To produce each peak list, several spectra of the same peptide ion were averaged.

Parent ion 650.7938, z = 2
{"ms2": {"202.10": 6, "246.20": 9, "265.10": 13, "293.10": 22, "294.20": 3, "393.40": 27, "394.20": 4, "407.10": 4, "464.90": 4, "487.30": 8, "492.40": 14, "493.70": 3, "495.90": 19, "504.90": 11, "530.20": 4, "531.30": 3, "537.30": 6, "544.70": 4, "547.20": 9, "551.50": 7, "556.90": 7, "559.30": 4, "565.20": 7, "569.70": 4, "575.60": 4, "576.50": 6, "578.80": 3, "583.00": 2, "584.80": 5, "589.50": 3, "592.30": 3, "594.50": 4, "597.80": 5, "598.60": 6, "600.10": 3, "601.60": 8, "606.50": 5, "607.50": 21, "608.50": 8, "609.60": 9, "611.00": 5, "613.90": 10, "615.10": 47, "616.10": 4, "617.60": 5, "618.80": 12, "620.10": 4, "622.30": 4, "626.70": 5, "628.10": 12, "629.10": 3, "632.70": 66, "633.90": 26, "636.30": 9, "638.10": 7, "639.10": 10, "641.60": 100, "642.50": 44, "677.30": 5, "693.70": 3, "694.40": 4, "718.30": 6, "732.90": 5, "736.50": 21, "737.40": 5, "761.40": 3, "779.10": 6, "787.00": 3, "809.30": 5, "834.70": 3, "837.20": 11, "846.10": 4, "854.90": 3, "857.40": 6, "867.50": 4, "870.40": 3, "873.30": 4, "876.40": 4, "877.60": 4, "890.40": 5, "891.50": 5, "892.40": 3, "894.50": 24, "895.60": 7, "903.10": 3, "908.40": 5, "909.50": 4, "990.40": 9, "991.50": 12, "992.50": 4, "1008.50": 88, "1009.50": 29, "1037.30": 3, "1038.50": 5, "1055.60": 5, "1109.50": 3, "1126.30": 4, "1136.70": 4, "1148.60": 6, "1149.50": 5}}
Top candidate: YENGTEDVFAR, 99%
Modified residues: none
Chemical formula: C56H81N15O21
Calculated monoisotopic mass: 1299.5731 Da
Explained intensity: 50%
Organism: Schizosaccharomyces pombe
Order not shown by the fragments: Y1-E2, G4-T5, A10-R11
Ion assignments: 246.20 -> y2; 393.40 -> y3; 492.40 -> y4; 607.50 -> y5; 736.50 -> y6; 894.50 -> y8; 1008.50 -> y9; 504.90 -> y9++; 293.10 -> b2; 407.10 -> b3; 565.20 -> b5; 694.40 -> b6; 809.30 -> b7; 908.40 -> b8; 1055.60 -> b9; 876.40 -> y8-H2O; 991.50 -> y9-NH3; 495.90 -> y9-H2O++; 547.20 -> b5-H2O; 677.30 -> b6-NH3; 890.40 -> b8-H2O; 891.50 -> b8-NH3; 1038.50 -> b9-NH3; 1109.50 -> b10-NH3; 265.10 -> a2; 641.60 -> precursor-H2O++; 394.20 -> y3 M+1; 608.50 -> y5 M+1; 737.40 -> y6 M+1; 892.40 -> b8-NH3 M+1; 895.60 -> y8 M+1; 909.50 -> b8 M+1; 992.50 -> y9-NH3 M+1; 1009.50 -> y9 M+1

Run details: Species of origin: Schizosaccharomyces pombe. The fragments were produced by CID. Fragment m/z values are accurate only to about 0.5.